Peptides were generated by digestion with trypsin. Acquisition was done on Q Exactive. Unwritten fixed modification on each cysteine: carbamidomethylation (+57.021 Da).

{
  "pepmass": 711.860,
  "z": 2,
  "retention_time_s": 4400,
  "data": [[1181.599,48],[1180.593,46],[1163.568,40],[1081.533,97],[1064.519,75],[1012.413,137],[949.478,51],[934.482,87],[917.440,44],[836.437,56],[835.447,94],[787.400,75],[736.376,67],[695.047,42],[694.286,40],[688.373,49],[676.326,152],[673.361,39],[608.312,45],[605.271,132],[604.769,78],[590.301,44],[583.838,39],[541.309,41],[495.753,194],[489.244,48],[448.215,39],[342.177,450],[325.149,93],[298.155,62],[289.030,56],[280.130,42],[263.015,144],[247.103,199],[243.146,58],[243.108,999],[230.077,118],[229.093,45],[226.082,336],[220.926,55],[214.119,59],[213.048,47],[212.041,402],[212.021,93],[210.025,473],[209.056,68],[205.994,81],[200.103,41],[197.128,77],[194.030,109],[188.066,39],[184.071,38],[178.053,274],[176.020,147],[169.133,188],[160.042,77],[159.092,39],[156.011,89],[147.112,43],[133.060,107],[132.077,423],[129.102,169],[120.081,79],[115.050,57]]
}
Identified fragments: y1 = 133.060, y2 = 247.103, y6 = 673.361, y7 = 787.400, y9 = 1081.533, b2 = 243.108, b3 = 342.177, b4 = 489.244, b8 = 949.478, y1-H2O = 115.050, y2-H2O = 229.093, y2-NH3 = 230.077, y8-NH3 = 917.440, y9-NH3 = 1064.519, b2-NH3 = 226.082, b3-NH3 = 325.149, immonium F = 120.081
Putative peptide: NQVFFNKAQVNN
Probability correct: 99%
Theoretical neutral mass: 1421.7052 Da | Intensity explained: 37% | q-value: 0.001 | Precursor neutral mass: 1421.705 Da | Cleavage: one end was not made by the enzyme | Residues whose order the peaks leave open: N1-Q2, K7-A8, Q9-V10